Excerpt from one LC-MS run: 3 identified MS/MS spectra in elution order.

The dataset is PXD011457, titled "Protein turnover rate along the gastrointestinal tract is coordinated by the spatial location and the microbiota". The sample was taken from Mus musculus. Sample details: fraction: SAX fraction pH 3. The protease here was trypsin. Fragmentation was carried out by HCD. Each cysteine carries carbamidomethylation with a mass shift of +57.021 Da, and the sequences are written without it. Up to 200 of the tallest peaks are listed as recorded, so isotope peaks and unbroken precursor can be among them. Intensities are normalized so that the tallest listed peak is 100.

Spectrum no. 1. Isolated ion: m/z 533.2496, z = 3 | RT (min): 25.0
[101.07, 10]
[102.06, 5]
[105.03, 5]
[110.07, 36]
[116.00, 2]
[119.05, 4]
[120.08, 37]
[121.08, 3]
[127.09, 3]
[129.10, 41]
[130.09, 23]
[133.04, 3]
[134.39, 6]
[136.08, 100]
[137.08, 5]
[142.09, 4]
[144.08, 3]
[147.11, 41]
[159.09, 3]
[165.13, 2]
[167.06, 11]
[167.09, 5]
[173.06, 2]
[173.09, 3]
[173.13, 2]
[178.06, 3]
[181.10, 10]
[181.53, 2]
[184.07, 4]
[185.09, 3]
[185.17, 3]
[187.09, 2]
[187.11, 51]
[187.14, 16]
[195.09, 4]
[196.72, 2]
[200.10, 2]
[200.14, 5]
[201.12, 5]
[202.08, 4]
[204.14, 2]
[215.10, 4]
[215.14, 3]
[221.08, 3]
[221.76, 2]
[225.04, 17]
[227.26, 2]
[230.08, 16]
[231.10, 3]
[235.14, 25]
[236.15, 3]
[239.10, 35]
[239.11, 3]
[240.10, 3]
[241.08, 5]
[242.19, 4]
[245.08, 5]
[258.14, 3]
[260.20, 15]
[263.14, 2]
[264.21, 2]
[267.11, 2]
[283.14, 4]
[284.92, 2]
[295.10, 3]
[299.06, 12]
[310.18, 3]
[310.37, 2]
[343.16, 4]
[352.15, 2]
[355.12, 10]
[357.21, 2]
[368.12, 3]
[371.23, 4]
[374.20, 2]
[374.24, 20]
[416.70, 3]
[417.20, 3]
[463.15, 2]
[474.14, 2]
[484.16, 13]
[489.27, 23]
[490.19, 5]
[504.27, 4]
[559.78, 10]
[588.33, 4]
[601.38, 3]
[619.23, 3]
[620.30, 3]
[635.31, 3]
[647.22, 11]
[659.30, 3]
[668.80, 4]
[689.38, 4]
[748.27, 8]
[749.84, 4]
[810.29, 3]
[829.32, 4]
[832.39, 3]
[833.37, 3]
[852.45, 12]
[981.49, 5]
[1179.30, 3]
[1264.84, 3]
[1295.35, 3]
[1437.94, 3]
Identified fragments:
m/z 147.11: y1
m/z 260.20: y2
m/z 374.24: y3
m/z 489.27: y4
m/z 588.33: y5
m/z 689.38: y6
m/z 852.45: y7
m/z 981.49: y8
m/z 559.78: y9^2+
m/z 749.84: y12^2+
m/z 263.14: b2
m/z 129.10: y1-18
m/z 130.09: y1-17
m/z 242.19: y2-18
m/z 357.21: y3-17
m/z 659.30: y11-18^2+
m/z 235.14: a2
m/z 343.16: int. N[Deamidated]NL
m/z 355.12: int. CGH
m/z 484.16: int. CGHE
m/z 102.06: imm. E
m/z 110.07: imm. H
m/z 133.04: imm. C(cam)
m/z 136.08: imm. Y
m/z 137.08: imm. Y isotope
m/z 236.15: a2 isotope
Shortlist:
#1 VYCGHEYTVN[Deamidated]NLK | 98%

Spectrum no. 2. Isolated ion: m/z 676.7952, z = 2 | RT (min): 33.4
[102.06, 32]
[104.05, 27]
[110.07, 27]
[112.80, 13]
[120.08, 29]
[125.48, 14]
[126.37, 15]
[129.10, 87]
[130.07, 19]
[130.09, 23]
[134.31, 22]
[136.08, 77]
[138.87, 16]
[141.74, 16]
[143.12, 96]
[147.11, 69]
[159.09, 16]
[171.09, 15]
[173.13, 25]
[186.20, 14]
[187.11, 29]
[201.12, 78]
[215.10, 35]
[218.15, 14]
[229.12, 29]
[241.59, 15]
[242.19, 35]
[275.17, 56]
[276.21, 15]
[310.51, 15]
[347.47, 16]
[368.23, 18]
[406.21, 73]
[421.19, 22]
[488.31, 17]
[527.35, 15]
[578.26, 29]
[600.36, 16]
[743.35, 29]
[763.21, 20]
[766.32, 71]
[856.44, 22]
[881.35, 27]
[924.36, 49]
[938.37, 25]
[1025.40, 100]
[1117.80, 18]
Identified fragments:
m/z 147.11: y1
m/z 218.15: y2
m/z 275.17: y3
m/z 406.21: y4
m/z 578.26: y6
m/z 766.32: y8
m/z 881.35: y9
m/z 938.37: y10
m/z 1025.40: y11
m/z 215.10: b2
m/z 129.10: y1-18
m/z 130.09: y1-17
m/z 201.12: y2-17
m/z 187.11: a2
m/z 229.12: int. DI
m/z 104.05: imm. M
Shortlist:
#1 VDISGN[Deamidated]GMGDMGAK | 99%

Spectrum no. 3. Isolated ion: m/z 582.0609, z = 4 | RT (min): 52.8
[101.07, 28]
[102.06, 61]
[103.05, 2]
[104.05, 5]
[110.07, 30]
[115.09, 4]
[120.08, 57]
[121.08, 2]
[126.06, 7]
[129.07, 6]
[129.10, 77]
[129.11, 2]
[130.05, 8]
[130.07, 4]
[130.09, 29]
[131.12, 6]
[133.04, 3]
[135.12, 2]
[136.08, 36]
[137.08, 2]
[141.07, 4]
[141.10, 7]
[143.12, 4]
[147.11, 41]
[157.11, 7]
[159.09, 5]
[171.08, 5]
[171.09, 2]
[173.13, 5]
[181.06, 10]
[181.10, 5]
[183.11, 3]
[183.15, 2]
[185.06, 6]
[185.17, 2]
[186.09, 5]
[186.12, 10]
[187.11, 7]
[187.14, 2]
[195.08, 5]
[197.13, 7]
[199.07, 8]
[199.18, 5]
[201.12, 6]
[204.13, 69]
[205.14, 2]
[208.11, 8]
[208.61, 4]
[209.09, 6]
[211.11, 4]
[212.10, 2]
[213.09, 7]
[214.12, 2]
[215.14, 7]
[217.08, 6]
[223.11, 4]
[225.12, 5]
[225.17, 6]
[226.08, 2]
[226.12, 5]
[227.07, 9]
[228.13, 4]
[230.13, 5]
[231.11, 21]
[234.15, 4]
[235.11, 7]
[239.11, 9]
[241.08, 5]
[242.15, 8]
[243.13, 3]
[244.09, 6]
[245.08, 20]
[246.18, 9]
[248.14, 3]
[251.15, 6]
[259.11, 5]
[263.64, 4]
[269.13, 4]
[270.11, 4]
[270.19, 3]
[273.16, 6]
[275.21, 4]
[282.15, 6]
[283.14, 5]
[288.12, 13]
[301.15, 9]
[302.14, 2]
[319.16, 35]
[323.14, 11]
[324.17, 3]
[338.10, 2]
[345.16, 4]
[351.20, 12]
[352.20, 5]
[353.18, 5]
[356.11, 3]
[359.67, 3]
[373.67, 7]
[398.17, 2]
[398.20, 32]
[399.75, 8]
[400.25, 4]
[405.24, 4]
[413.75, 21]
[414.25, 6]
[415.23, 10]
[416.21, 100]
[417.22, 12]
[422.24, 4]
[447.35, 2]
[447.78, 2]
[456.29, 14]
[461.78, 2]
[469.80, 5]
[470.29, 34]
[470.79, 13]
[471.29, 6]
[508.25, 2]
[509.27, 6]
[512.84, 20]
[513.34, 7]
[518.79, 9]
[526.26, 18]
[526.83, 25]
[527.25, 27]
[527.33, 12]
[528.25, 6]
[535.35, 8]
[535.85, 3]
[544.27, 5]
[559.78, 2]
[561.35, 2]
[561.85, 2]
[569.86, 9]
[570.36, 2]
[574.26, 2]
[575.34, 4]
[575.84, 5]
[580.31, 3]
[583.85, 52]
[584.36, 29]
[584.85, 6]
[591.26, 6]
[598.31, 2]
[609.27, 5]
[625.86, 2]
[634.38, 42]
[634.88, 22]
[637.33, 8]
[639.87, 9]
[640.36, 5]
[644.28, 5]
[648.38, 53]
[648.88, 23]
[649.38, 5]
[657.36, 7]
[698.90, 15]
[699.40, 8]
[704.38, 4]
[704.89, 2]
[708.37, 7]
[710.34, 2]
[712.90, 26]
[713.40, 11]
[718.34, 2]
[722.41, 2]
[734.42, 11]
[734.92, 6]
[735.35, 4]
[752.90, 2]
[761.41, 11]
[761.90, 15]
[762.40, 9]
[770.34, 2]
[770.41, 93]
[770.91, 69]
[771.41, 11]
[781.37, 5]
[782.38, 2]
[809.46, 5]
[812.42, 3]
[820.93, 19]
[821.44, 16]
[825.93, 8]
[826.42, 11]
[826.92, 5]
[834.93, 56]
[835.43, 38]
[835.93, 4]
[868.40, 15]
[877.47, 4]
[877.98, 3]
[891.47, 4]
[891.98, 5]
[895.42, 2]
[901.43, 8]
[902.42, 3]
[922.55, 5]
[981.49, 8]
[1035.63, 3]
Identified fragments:
m/z 147.11: y1
m/z 204.13: y2
m/z 319.16: y3
m/z 416.21: y4
m/z 544.27: y5
m/z 657.36: y6
m/z 901.43: y8
m/z 270.19: b2
m/z 413.75: b7^2+
m/z 470.29: b8^2+
m/z 526.83: b9^2+
m/z 583.85: b10^2+
m/z 648.38: b11^2+
m/z 712.90: b12^2+
m/z 770.41: b13^2+
m/z 834.93: b14^2+
m/z 891.47: b15^2+
m/z 637.33: b16^3+
m/z 129.10: y1-18
m/z 130.09: y1-17
m/z 186.12: y2-18
m/z 187.11: y2-17
m/z 301.15: y3-18
m/z 302.14: y3-17
m/z 398.20: y4-18
m/z 527.25: y5-17
m/z 809.46: b7-17
m/z 405.24: b7-17^2+
m/z 922.55: b8-17
m/z 461.78: b8-17^2+
m/z 1035.63: b9-17
m/z 575.34: b10-17^2+
m/z 639.87: b11-17^2+
m/z 704.38: b12-17^2+
m/z 761.41: b13-18^2+
m/z 761.90: b13-17^2+
m/z 825.93: b14-18^2+
m/z 826.42: b14-17^2+
m/z 213.09: int. PN[Deamidated]
m/z 215.14: int. EI-28
m/z 217.08: int. ED-28
m/z 225.12: int. EI-18
m/z 226.08: int. NE-18
m/z 226.12: int. QP
m/z 227.07: int. ED-18
m/z 228.13: int. LN
m/z 242.15: int. IQ
m/z 243.13: int. EI
m/z 244.09: int. NE
m/z 245.08: int. ED
m/z 270.11: int. PN[Deamidated]G
m/z 398.17: int. QPN[Deamidated]G
m/z 101.07: imm. Q
m/z 102.06: imm. E
m/z 205.14: y2 isotope
m/z 414.25: b7^2+ isotope
m/z 417.22: y4 isotope
m/z 470.79: b8^2+ isotope
m/z 471.29: b8^2+ 2nd isotope
m/z 527.33: b9^2+ isotope
m/z 528.25: y5-17 isotope
m/z 575.84: b10-17^2+ isotope
m/z 584.36: b10^2+ isotope
m/z 584.85: b10^2+ 2nd isotope
m/z 640.36: b11-17^2+ isotope
m/z 648.88: b11^2+ isotope
m/z 649.38: b11^2+ 2nd isotope
m/z 704.89: b12-17^2+ isotope
m/z 713.40: b12^2+ isotope
m/z 762.40: b13-17^2+ isotope
m/z 770.91: b13^2+ isotope
m/z 771.41: b13^2+ 2nd isotope
m/z 826.92: b14-17^2+ isotope
m/z 835.43: b14^2+ isotope
m/z 835.93: b14^2+ 2nd isotope
m/z 891.98: b15^2+ isotope
Shortlist:
#1 RLLGTREILNEEDEIQPN[Deamidated]GK | 90%